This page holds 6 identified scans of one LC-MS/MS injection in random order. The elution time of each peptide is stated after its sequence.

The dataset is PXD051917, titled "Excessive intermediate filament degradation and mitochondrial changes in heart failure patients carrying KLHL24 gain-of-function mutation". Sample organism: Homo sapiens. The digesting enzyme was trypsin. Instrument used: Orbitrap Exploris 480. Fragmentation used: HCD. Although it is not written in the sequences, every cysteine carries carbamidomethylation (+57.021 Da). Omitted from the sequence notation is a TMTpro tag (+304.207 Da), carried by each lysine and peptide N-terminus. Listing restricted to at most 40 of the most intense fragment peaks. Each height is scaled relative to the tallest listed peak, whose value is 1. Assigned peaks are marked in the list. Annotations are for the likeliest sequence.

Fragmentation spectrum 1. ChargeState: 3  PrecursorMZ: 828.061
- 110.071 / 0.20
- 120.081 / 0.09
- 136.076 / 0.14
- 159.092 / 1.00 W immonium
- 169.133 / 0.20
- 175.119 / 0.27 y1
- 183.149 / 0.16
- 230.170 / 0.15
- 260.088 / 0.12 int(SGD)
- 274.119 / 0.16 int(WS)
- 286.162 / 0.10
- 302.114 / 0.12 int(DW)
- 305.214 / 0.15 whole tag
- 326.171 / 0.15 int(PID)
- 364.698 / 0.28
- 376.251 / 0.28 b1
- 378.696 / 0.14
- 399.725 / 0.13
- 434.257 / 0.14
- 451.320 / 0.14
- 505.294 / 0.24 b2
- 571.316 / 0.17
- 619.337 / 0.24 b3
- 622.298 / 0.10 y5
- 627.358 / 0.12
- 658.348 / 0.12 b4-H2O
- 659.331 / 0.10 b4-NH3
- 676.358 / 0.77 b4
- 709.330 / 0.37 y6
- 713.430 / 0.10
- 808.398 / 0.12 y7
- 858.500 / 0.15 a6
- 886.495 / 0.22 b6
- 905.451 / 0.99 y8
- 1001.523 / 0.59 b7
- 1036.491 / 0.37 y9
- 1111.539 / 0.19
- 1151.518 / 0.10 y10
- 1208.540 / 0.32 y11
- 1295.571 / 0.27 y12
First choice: AENGPIDWSGDMPVSCSLSR - high, 99%
Eluted at 102.5 min

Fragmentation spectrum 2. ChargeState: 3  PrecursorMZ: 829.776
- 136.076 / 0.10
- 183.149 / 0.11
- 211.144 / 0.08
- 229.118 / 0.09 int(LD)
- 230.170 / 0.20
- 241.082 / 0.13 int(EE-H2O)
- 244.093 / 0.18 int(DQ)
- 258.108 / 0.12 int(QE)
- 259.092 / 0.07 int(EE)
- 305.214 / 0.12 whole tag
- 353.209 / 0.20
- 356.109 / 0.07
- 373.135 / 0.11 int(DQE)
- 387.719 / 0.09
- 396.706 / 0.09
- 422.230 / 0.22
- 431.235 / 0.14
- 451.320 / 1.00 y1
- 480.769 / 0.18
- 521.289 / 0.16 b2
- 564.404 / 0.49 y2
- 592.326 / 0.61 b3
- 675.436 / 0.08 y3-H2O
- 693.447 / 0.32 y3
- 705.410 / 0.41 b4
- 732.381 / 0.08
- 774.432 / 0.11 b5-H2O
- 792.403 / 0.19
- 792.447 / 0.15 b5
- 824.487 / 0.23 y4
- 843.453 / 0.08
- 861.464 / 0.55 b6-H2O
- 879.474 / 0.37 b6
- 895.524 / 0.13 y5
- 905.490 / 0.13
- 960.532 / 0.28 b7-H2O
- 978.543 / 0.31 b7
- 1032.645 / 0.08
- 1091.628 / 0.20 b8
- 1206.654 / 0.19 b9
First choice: SEALSSVLDQEEAMEIK - high, 99%
Eluted at 113.9 min

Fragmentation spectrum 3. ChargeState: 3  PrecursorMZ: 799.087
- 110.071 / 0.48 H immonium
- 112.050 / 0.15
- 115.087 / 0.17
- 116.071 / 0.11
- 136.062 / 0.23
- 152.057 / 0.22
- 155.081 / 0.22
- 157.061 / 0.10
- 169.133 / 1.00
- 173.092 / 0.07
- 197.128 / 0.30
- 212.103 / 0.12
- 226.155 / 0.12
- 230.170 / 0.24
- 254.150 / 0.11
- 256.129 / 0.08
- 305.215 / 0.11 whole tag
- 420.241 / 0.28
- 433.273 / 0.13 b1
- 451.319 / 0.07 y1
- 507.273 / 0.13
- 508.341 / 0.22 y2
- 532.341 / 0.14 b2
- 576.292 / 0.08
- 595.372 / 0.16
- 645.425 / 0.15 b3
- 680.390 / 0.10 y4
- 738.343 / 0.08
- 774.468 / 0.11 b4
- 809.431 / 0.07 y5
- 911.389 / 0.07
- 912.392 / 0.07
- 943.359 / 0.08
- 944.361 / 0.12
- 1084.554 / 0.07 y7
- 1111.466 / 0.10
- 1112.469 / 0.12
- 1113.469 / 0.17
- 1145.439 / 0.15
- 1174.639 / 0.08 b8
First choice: QVIEQNGTHFQEGDGK - high, 99%
Eluted at 70.9 min

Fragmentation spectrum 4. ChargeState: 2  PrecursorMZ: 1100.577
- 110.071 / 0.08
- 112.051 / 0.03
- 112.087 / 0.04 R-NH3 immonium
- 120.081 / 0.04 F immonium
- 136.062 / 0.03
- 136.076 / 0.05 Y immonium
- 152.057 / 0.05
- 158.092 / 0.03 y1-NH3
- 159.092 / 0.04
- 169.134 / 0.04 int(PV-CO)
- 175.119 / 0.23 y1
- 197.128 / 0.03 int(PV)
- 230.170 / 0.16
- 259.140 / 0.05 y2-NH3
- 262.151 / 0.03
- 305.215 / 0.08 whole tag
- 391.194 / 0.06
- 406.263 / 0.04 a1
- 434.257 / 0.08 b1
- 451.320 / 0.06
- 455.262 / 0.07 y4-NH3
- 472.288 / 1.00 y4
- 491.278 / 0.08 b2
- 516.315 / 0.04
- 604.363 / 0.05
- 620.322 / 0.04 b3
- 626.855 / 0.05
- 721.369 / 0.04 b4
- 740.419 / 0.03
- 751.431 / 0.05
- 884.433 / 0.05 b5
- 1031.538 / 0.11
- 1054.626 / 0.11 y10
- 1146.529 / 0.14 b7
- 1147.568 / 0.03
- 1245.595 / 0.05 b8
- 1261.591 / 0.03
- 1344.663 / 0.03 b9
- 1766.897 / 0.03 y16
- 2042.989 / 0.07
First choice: EGETYFDVVAVVDPVTR - high, 99%
Eluted at 122.9 min

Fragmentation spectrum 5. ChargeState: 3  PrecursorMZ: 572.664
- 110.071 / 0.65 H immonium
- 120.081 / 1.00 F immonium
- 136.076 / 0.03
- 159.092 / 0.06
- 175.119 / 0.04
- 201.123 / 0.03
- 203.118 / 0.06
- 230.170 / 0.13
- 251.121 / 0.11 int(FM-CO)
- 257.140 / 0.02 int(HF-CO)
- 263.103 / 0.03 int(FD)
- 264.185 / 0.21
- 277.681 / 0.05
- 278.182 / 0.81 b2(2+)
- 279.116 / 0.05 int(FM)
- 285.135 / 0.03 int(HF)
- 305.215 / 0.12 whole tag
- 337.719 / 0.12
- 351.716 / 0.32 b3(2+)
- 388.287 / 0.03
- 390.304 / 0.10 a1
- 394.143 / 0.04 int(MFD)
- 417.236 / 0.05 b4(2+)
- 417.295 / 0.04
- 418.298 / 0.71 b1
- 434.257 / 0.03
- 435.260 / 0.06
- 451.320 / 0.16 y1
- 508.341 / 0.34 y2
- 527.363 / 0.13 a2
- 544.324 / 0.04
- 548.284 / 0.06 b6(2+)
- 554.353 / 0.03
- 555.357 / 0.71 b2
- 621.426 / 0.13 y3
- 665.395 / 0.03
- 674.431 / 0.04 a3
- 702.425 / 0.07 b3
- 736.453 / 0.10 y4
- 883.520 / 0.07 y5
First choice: LHFMFDLGK - high, 99%
Eluted at 115.8 min

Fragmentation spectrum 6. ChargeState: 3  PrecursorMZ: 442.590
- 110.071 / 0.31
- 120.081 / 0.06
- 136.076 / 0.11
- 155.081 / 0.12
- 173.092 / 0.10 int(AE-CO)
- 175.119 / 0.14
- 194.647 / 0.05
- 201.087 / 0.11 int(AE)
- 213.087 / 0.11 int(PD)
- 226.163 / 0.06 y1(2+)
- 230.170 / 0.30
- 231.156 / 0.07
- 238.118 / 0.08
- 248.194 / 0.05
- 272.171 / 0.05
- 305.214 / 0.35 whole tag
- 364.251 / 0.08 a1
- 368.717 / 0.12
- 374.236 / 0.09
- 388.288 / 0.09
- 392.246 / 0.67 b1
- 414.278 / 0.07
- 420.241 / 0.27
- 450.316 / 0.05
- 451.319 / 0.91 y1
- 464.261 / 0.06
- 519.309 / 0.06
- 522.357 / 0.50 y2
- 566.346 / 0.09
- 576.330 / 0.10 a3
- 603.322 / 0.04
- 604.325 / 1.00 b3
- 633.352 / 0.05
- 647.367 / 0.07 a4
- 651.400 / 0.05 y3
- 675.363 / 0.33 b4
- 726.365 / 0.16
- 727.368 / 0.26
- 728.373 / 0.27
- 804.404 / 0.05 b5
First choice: SPDAEAK - high, 99%
Eluted at 54.9 min